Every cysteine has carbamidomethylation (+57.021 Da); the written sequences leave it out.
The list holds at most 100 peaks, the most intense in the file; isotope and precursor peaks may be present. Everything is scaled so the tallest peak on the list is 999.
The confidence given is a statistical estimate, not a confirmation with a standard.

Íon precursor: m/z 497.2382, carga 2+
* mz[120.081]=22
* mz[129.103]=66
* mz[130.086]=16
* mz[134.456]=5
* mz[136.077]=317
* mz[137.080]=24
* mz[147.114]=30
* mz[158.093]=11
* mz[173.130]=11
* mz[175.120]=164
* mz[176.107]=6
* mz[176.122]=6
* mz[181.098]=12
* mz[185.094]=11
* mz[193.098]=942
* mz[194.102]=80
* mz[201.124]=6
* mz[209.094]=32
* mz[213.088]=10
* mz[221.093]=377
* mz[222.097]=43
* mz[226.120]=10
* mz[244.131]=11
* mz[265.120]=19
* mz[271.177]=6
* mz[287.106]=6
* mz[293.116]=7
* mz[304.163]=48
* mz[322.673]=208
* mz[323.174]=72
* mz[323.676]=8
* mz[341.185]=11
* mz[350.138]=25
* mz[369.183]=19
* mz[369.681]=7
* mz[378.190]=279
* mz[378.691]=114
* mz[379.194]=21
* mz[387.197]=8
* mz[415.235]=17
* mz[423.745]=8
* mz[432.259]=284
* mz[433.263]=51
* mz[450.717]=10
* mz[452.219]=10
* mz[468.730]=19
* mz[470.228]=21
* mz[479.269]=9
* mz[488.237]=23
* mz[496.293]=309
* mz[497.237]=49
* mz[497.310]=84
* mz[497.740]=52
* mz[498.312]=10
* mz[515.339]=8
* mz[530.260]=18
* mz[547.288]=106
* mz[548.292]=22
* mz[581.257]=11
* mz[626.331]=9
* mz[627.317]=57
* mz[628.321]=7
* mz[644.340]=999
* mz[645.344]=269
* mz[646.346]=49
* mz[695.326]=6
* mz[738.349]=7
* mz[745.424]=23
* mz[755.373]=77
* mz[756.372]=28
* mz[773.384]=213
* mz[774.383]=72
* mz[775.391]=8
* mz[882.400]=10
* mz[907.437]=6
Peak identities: y1 = 175.120; y2 = 304.163; y3 = 432.259; y4 = 547.288; y5 = 644.340; y5(2+) = 322.673; y6 = 773.384; y6(2+) = 387.197; y7(2+) = 468.730; b2 = 221.093; b3 = 350.138; y1-NH3 = 158.093; y3-NH3 = 415.235; y4-NH3 = 530.260; y5-H2O = 626.331; y5-NH3 = 627.317; y6-H2O = 755.373; y6-H2O(2+) = 378.190; a2 = 193.098; p-H2O(2+) = 488.237; p(2+) = 497.237; internal-PD-CO = 185.094; internal-PD = 213.088; internal-DK = 244.131; internal-YE-CO = 265.120; internal-YE = 293.116; internal-PDK = 341.185; internal-EPDK = 470.228; immonium Y = 136.077; immonium Y 13C = 137.080; y1 13C = 176.122; a2 13C = 194.102; b2 13C = 222.097; y5(2+) 13C = 323.174; y5(2+) 13C2 = 323.676; y6-H2O(2+) 13C = 378.691; y6-H2O(2+) 13C2 = 379.194; y3 13C = 433.263; p(2+) 13C = 497.740; y4 13C = 548.292; y5-NH3 13C = 628.321; y5 13C = 645.344; y5 13C2 = 646.346; y6-H2O 13C = 756.372; y6 13C = 774.383; y6 13C2 = 775.391
Ranked matches:
1. GYEPDKER (confident)
Modifications: none
Residues whose order the peaks leave open: none

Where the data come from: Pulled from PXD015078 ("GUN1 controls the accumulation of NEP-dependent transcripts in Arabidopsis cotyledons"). Organism(s): Arabidopsis thaliana. Conditions of this sample: strain: Col-0; genotype: wild type; material: seedlings (cotyledons); treatment: lincomycin; time: 6 days after sowing; extract: soluble protein fraction. The protease used was trypsin. Acquired on Q Exactive.